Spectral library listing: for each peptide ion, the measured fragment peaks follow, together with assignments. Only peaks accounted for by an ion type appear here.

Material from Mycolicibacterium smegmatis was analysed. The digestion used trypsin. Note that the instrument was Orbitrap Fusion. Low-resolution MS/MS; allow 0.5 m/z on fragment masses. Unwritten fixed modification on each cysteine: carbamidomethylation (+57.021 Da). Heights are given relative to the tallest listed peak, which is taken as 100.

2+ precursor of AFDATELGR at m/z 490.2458
120.2 24 imm. F
158.1 5 y1-17
175.1 21 y1
191.1 77 a2
214.1 4 y2-18
219.2 17 b2
232.2 7 y2
334.2 18 b3
345.2 17 y3
474.4 13 y4
575.3 33 y5
576.3 7 y5+i
628.3 10 y6-18
646.3 40 y6
647.3 9 y6+i
743.4 8 y7-18
761.4 100 y7
762.4 22 y7+i
908.5 5 y8
Conf.: 99%

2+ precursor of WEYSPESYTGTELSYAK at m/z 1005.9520
136.0 23 imm. Y
201.1 10 y2-17
218.2 10 y2
288.2 35 a2
316.1 100 b2
381.2 14 y3
468.3 19 y4
479.2 23 b3
581.3 15 y5
710.3 11 y6
723.4 19 y13^2
868.4 22 y8
869.4 14 y8+i
969.5 37 y9
970.5 20 y9+i
1042.5 7 b8
1132.5 9 y10
1219.5 22 y11
1220.5 17 y11+i
1445.7 13 y13
1446.8 7 y13+i
Conf.: 99%

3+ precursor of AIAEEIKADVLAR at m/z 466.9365
157.1 100 a2 or y1-18
175.1 50 y1
185.1 32 b2
193.1 93 b4^2
229.1 9 y2-17
359.2 15 y3
378.4 11 b7^2
386.9 29 y7^2
414.2 15 b8^2
443.3 15 y8^2 or y12^3
458.2 37 y4
471.3 66 b9^2
573.3 26 y5
574.3 10 y5+i
608.1 29 y11^2
644.4 63 y6
645.4 18 y6+i
772.5 50 y7
773.5 22 y7+i
885.6 12 y8
886.6 8 y8+i
1014.7 11 y9
Conf.: 99%

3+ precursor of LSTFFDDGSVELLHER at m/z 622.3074
120.3 78 imm. F
173.1 53 a2
175.1 44 y1
183.2 20 b2-18
201.2 25 b2
221.2 100 y3^2
277.8 32 y4^2
304.2 25 y2
441.3 97 y3
520.4 39 y9^2
554.3 92 y4
578.0 40 y10^2
667.5 34 y5
709.1 66 y12^2
796.4 54 y6
895.7 27 y7
982.5 32 y8
1039.5 55 y9
1154.7 23 y10
1269.6 53 y11
1270.7 33 y11+i
Conf.: 99%

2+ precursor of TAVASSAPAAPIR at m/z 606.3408
145.1 18 a2
173.1 61 b2
175.1 12 y1
244.2 2 a3
254.2 4 b3-18
272.1 29 b3
312.9 17 y6^2
325.2 6 b4-18
343.1 4 b4
385.3 15 y3
412.2 5 b5-18
456.3 6 y4
527.4 4 y5
570.3 4 b7-18
624.4 100 y6
625.4 18 y6+i
657.4 7 a8
695.4 24 y7
696.6 5 y7+i
782.5 27 y8
783.4 10 y8+i
851.4 3 y9-18
869.5 61 y9
870.6 13 y9+i
922.5 6 y10-18
924.5 1 b11
940.5 65 y10
941.6 19 y10+i
1021.5 2 y11-18
1039.6 11 y11
1040.6 4 y11+i
Conf.: 99%

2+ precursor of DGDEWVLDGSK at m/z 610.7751
129.1 68 y1-18
145.0 17 a2
147.1 40 y1
159.0 49 imm. W
173.1 55 b2
217.1 52 y2-17
234.2 24 y2
288.1 25 b3
291.2 41 y3
406.2 100 y4
519.3 73 y5
930.4 9 b8
933.5 9 y8
Conf.: 99%